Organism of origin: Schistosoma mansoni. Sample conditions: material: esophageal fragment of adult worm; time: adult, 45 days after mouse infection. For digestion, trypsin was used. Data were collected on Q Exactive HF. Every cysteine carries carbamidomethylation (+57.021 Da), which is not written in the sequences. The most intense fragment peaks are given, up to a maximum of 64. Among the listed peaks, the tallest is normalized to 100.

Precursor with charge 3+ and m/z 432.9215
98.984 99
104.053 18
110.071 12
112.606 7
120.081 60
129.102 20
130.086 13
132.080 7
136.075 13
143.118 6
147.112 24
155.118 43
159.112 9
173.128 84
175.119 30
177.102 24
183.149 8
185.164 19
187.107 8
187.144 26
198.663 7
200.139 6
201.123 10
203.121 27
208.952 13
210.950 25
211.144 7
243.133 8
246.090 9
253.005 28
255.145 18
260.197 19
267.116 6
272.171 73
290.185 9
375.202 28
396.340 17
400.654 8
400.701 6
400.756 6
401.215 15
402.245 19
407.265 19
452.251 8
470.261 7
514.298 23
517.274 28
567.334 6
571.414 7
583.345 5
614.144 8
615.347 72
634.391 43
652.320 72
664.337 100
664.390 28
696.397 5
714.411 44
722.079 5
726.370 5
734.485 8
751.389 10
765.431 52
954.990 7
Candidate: VSVSPIVTIEPR
Probability: 99%
Other contenders: n/a
Theoretical neutral mass: 1295.7449 Da
Error: -1.7 ppm
Explained intensity: 21%
Backbone bonds with an ion: 8 of 11
Observed mass: 1295.743 Da
Interpreted peaks: 159.112 [a2] | 175.119 [y1] | 187.107 [b2] | 255.145 [y2-17] | 272.171 [y2] | 401.215 [y3] | 452.251 [b5-18] | 470.261 [b5] | 514.298 [y4] | 583.345 [b6] | 615.347 [y5] | 714.411 [y6]